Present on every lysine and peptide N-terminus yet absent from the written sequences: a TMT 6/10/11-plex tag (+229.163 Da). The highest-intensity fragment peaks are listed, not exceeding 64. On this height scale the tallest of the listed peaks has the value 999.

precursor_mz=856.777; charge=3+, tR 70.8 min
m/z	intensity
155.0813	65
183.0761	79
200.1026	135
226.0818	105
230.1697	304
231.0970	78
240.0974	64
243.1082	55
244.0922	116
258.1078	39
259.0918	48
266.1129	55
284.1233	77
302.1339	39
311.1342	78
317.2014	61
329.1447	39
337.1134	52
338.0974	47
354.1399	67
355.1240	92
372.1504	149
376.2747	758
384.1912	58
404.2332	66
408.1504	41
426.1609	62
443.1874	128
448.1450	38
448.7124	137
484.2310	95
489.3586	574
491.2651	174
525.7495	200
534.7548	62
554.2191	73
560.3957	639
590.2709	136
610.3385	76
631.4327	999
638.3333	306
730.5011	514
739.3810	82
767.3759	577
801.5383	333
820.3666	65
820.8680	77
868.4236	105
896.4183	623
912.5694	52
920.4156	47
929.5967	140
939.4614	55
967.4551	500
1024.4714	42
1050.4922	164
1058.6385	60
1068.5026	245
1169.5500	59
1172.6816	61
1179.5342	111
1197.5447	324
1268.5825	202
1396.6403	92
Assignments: 376.2747 (y1), 489.3586 (y2), 560.3957 (y3), 631.4327 (y4), 730.5011 (y5), 801.5383 (y6), 929.5967 (y7), 1058.6385 (y8), 1172.6816 (y9), 317.2014 (b1), 404.2332 (b2), 491.2651 (b3), 638.3333 (b4), 767.3759 (b5), 896.4183 (b6), 967.4551 (b7), 1068.5026 (b8), 1197.5447 (b9), 1268.5825 (b10), 1396.6403 (b11), 912.5694 (y7-17), 1050.4922 (b8-18), 1179.5342 (b9-18), 610.3385 (a4), 739.3810 (a5), 868.4236 (a6), 939.4614 (a7), 1169.5500 (a9), 200.1026 (int AQ), 226.0818 (int NE-18), 231.0970 (int TE), 240.0974 (int EQ-18), 243.1082 (int QN), 244.0922 (int NE), 258.1078 (int EQ), 259.0918 (int EE), 284.1233 (int EAT-18), 302.1339 (int EAT), 311.1342 (int EAQ-18), 329.1447 (int EAQ), 354.1399 (int QNE-18), 372.1504 (int QNE), 443.1874 (int EAQN), 230.1697 (cleaved tag)
First choice: SSSFEEATEAQNEQAVAALK [99%]
Modified residues: only the fixed ones
Formula: C104[13C]8H180N26[15N]2O40
Calculated monoisotopic mass: 2567.3121 Da
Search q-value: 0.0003
Protein match: Limpet, isoform K (Lmpt, Q7KUQ6)
Protein's organism: Drosophila melanogaster
Order taken from the database: none

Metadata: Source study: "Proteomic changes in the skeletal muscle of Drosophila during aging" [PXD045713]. Sample from Drosophila melanogaster. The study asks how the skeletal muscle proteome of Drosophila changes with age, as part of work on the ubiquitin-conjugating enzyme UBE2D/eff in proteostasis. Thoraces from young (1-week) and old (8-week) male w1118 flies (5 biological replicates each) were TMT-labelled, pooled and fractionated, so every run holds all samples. Sample details: run type: fraction series; strain: w1118; material: thorax (skeletal muscle), male; mixed conditions: age 1 week and 8 weeks; fraction: 4. Protease used: trypsin. MS instrument: Orbitrap Fusion | fragmentation: HCD.